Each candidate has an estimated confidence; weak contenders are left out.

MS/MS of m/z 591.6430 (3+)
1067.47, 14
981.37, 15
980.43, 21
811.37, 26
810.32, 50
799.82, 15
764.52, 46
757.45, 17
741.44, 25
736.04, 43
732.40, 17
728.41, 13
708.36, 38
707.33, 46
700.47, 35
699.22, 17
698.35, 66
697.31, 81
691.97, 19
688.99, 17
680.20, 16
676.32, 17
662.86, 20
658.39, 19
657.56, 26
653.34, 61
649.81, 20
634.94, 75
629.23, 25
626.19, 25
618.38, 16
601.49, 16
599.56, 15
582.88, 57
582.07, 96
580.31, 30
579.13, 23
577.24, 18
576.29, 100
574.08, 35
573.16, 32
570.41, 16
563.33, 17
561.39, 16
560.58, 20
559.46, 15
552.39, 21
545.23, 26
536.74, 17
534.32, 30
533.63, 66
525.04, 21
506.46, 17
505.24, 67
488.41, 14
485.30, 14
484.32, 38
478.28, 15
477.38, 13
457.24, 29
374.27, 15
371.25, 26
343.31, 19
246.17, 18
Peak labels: 246.17 -> y2 | 374.27 -> y3 | 505.24 -> y4 | 576.29 -> y5 | 707.33 -> y6 | 573.16 -> y10++ | 477.38 -> b9++ | 533.63 -> b10++ | 599.56 -> b11++ | 634.94 -> b12++ | 700.47 -> b13++ | 764.52 -> b14++ | 799.82 -> b15++ | 525.04 -> y9++ or b10-H2O++ | 577.24 -> y5 isotope
Rank 1: SKVQNAPVELMAMQAR
Match confidence: 99%
Elemental formula: C74H129N23O23S2; Monoisotopic mass: 1771.9073 Da; Error: -0.1 ppm; Share of listed intensity explained: 30%; Neutral mass: 1771.907 Da

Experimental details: Taxonomy: Magallana gigas. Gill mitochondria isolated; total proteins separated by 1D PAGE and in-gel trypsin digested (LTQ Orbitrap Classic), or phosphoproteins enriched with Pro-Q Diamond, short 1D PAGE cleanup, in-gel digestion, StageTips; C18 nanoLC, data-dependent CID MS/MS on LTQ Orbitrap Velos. Sample conditions: material: gill mitochondria; extract: phosphoprotein-enriched mitochondrial proteins. Digestion enzyme: trypsin. Fragment tolerance: 0.5 m/z.